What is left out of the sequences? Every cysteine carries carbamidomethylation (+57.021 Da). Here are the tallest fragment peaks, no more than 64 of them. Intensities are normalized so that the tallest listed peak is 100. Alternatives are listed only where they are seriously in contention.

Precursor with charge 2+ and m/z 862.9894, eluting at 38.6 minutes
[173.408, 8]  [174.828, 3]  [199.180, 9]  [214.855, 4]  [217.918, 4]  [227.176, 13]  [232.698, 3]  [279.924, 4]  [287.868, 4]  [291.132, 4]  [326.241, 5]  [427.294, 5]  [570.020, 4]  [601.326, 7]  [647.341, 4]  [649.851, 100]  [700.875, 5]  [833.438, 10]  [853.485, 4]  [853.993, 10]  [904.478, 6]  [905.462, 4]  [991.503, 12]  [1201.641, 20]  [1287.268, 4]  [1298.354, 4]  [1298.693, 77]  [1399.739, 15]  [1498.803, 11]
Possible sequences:
  IIVTPPLSAGCLAGVTR	fairly confident, 90%
Modifications: only the fixed ones; Molecular formula: C76H133N21O22S; Theoretical neutral mass: 1723.9655 Da; Precursor mass error: -0.7 ppm; Share of listed intensity explained: 83%; Cleavages seen: 7 of 16; Protein match: Branched-chain-amino-acid aminotransferase (ilvE1, A0A0D8FYM5); Location: 189-205; Cleavage: one end was not made by the enzyme; Residues whose order the peaks leave open: P6-L7, G10-R17
Identified fragments:
649.851	y13²⁺
1298.693	y13
1201.641	y12
1399.739	y14
227.176	b2
991.503	y10
1498.803	y15
833.438	y8
853.993	parent-H2O²⁺
199.180	a2
601.326	y12²⁺
904.478	y9
326.241	b3
427.294	b4

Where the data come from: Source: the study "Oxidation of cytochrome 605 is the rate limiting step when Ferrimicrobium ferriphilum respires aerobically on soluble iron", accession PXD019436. The material is from Ferrimicrobium acidiphilum DSM 19497. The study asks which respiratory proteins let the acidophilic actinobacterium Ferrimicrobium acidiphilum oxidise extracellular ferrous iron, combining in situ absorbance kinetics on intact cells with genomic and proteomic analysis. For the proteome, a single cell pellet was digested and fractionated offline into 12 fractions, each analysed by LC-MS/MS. Cleavage enzyme: trypsin. Measured on Orbitrap Fusion (HCD).